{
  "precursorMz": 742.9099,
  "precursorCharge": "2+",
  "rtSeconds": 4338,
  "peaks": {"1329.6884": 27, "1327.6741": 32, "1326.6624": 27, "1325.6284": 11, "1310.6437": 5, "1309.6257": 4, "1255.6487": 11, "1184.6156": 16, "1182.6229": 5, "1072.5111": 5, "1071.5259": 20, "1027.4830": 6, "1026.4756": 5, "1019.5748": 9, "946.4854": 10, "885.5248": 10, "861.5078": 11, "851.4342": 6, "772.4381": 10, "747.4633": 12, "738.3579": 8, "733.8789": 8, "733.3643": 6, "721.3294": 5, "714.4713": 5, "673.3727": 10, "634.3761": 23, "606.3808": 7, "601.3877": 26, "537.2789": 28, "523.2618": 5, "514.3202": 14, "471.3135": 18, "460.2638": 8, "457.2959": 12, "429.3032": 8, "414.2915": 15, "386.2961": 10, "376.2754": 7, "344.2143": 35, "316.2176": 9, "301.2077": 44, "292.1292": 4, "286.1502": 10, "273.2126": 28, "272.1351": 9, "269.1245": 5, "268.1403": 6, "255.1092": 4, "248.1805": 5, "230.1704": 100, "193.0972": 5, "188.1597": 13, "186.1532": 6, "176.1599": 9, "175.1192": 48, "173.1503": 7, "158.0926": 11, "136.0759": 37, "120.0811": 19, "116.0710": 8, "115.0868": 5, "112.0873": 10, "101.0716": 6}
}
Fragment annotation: [(175.1192, "y1"), (523.2618, "y4"), (738.3579, "y6"), (851.4342, "y7"), (1071.5259, "y9"), (1184.6156, "y10"), (301.2077, "b1"), (414.2915, "b2"), (471.3135, "b3"), (634.3761, "b4"), (747.4633, "b5"), (861.5078, "b6"), (1019.5748, "b8"), (1182.6229, "b9"), (158.0926, "y1-NH3"), (286.1502, "y2-NH3"), (721.3294, "y6-NH3"), (273.2126, "a1"), (386.2961, "a2"), (606.3808, "a4"), (101.0716, "imm Q"), (112.0873, "imm R-NH3"), (136.0759, "imm Y"), (230.1704, "intact tag")]
Candidate sequences: {"(+229.16)-AIGYLNTGYQR": "very high, 99%"}
Formula: C64[13C]4H106N17[15N]O19; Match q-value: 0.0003; Precursor neutral mass: 1483.805 Da; Order not shown by the fragments: none

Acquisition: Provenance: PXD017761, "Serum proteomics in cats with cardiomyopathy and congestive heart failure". Organism of origin: Felis catus. Experimental condition: material: serum. The sample was digested using trypsin. Spectra from Q Exactive.